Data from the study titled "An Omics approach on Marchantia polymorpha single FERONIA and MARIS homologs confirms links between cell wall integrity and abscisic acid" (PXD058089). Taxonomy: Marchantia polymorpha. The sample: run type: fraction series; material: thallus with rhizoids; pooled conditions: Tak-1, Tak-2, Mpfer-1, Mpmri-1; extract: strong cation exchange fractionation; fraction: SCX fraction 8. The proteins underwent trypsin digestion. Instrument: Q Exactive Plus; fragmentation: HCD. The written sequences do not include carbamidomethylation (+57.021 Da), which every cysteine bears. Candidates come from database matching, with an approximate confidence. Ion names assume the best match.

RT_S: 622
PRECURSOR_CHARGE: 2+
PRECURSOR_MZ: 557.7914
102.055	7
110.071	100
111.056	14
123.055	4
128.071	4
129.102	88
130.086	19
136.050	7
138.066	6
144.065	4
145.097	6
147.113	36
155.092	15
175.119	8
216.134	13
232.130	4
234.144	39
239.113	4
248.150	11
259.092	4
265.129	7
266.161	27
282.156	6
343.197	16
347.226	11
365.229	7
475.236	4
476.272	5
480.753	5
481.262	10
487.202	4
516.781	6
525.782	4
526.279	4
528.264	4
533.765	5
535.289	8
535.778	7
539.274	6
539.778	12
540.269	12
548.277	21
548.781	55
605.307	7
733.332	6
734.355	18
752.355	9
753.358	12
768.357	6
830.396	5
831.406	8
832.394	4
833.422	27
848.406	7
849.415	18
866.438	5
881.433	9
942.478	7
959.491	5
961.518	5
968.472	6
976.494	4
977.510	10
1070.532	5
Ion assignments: y1 at 147.11, y2 at 234.14, y3 at 347.23, y4 at 476.27, y5 at 605.31, y6 at 734.36, y7 at 833.42, y8 at 961.52, y8^2 at 481.26, b2 at 282.16, b6 at 768.36, b7 at 881.43, b8 at 968.47, y1-H2O at 129.10, y1-NH3 at 130.09, y2-H2O at 216.13, b2-NH3 at 265.13, precursor-H2O^2 at 548.78, int(EE) at 259.09, int(VEEE) at 487.20, immonium E at 102.06, immonium H at 110.07
Peptide call: H[Oxidation]KVEEELSK
Confidence in the match: 0.55
Runners-up: other (0.45)
Observed mass: 1113.568 Da